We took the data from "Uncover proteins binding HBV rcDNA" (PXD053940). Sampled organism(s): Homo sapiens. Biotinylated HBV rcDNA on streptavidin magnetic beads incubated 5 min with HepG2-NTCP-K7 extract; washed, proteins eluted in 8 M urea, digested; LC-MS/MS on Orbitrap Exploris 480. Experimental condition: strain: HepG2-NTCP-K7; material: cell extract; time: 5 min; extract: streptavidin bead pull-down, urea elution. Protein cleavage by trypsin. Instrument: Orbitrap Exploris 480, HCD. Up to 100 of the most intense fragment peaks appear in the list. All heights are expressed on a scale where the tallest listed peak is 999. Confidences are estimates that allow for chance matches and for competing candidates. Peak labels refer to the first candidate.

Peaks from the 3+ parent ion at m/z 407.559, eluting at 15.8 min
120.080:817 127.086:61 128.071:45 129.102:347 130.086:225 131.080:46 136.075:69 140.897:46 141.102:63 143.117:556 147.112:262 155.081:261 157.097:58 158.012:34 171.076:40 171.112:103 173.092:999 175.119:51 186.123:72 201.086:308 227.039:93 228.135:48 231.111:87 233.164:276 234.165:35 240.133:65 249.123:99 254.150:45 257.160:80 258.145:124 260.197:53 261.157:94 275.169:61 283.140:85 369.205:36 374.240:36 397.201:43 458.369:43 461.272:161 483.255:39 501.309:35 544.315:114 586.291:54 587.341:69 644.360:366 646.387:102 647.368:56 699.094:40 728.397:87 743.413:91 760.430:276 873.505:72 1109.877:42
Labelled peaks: y1 +K = 147.112 | y2 +Q = 275.169 | y3 +V = 374.240 | y4 +S = 461.272 | y5 +K(cam) = 646.387 | y6 +N = 760.430 | y7 +L = 873.505 | b2 +AE = 201.086 | y1-H2O = 129.102 | y1-NH3 = 130.086 | y2-H2O = 257.160 | y2-NH3 = 258.145 | a2 = 173.092 | LN internal = 228.135 | FL-CO internal = 233.164 | FL internal = 261.157 | imm. F = 120.080 | FL-CO internal isotope = 234.165
Suggested sequence: AEFLNK(cam)SVQK
Confidence in the match: strong, 90%
Could also be: nothing close
Mods: carbamidomethylation on K6 | Molecular formula: C54H89N15O17 | Theoretical neutral mass: 1219.6561 Da | Intensity explained: 58% | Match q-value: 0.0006 | Protein: Caldesmon (CALD1, Q05682) | Protein positions: 650-659